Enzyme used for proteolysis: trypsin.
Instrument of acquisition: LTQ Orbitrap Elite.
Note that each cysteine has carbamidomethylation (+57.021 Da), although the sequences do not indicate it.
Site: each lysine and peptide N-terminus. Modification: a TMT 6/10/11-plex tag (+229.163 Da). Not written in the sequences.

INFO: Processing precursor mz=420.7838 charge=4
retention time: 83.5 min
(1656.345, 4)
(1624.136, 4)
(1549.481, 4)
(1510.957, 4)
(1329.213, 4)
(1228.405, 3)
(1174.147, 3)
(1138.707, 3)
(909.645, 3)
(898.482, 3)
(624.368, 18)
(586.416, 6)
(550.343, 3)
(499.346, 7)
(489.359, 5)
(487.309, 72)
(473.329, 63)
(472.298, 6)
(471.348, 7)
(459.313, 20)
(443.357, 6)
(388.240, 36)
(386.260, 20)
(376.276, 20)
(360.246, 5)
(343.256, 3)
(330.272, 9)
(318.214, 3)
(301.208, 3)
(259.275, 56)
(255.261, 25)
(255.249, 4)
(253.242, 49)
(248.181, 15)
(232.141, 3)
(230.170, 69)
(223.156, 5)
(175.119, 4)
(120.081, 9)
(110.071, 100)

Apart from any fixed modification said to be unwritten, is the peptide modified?
No, nothing to report.

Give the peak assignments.
mz,ion
376.276,y1 +K
473.329,y2 +P
586.416,y3 +I
301.208,b1 +A
388.240,b2 +S
487.309,b3 +V
624.368,b4 +H
360.246,a2
459.313,a3
443.357,internal-IK-CO
471.348,internal-IK
110.071,imm(H)
230.170,tag ion

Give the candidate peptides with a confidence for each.
ASVHIKIPK 99%

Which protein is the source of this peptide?
Creatine kinase (MGAL_10B074657, A0A8B6CKS3), residues 507 to 515 (not unique: other genes encoding it, 1).

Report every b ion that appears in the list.
b1, b2, b3 and b4.